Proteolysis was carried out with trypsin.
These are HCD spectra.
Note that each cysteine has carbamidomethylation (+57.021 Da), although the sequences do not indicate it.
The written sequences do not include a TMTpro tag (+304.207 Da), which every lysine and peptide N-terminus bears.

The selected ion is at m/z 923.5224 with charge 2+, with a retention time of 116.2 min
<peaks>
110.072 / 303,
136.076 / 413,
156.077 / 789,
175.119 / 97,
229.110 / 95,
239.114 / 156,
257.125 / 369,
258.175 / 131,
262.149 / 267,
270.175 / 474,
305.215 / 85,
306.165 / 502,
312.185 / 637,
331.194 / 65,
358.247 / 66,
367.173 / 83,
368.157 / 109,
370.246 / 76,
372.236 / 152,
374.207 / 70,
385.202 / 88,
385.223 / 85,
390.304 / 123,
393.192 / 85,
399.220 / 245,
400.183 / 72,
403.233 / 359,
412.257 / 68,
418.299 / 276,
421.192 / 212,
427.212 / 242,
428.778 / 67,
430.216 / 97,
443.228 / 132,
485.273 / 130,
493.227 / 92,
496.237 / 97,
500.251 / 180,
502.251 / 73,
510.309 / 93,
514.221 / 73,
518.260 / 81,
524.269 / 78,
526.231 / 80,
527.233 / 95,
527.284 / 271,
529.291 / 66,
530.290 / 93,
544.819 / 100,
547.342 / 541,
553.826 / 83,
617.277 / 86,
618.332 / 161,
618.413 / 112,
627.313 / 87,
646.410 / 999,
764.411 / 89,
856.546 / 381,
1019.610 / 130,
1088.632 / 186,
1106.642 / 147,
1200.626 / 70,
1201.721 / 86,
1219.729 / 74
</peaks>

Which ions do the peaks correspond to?
- 156.077: y1 +H
- 257.125: y2 +T
- 514.221: y4 +EQ
- 627.313: y5 +L
- 1200.626: y10
- 418.299: b1 +I
- 547.342: b2 +E
- 646.410: b3 +V
- 856.546: b5 +PL
- 1019.610: b6 +Y
- 1106.642: b7 +S
- 1219.729: b8 +L
- 239.114: y2-H2O
- 367.173: y3-H2O
- 368.157: y3-NH3
- 1088.632: b7-H2O
- 1201.721: b8-H2O
- 390.304: a1
- 618.413: a3
- 374.207: PLY internal
- 110.072: H immonium
- 136.076: Y immonium
- 305.215: intact tag

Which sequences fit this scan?
IEVPLYSLLEQTH (confidence 99%)

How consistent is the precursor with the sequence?
The mass error is +5.1 ppm, as the calculated m/z is 923.5177.

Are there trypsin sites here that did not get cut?
Missed sites: 0.

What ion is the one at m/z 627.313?
m/z 627.313: y5, the last 5 residues (LEQTH), charge 1+.

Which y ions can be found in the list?
y1, y2, y4, y5 and y10.